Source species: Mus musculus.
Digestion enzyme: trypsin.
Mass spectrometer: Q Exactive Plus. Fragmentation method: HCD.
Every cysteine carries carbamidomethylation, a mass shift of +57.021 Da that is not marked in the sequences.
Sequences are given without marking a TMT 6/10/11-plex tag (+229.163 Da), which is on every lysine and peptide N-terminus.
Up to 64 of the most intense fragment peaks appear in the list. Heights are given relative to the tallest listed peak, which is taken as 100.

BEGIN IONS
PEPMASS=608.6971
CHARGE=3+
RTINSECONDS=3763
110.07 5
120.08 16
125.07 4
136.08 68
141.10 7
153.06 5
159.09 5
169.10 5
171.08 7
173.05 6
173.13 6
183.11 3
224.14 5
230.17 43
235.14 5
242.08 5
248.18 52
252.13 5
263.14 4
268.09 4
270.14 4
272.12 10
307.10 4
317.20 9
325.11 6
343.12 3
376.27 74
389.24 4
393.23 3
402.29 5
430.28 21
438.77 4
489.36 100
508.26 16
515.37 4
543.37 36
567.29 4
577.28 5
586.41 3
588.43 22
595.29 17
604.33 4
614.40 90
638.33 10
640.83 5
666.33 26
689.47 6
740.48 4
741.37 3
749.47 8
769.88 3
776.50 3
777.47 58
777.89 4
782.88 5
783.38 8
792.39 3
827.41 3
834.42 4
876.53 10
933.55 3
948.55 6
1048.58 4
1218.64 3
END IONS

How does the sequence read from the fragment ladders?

A precursor at m/z 608.6971 with charge 3+ means a neutral mass of 1823.069 Da.

y ions in order from the C-terminus, measured from water plus a proton (19.018):
y1 376.27: +357.25 = K(+229.16)
y2 489.36: +113.09 = L/I
y3 588.43: +99.07 = V
y4 689.47: +101.04 = T
y5 776.50: +87.03 = S
y7 948.55: +172.05 = a mass that would fit D + G
What is left from the last y ion to MH+: 875.53 = a gap (residues unknown)

b ladder from the N-terminus, baseline proton = 1.007:
b1 317.20: +316.19 = S with the terminal +229.16
b2 430.28: +113.08 = L/I
b3 543.37: +113.09 = L/I
b4 614.40: +71.03 = A
b5 777.47: +163.07 = Y
b6 876.53: +99.06 = V
b7 933.55: +57.02 = G
b8 1048.58: +115.03 = D

Peptide match SLIAYVGDSTVLK; calc. mass 1823.081 Da. The masses do not tell L from I, so that choice is not read from the ladders.

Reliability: 0.99
Matched peaks:
489.36 y2
614.40 b4
376.27 y1
136.08 Imm-Y
777.47 b5
230.17 intact tag
543.37 b3
588.43 y3
430.28 b2
876.53 b6
272.12 internal VGD
317.20 b1
749.47 a5
689.47 y4
173.05 internal GD
948.55 y7
402.29 a2
235.14 internal YV-CO
515.37 a3
1048.58 b8
263.14 internal YV
776.50 y5
586.41 a4
933.55 b7
1218.64 b10-H2O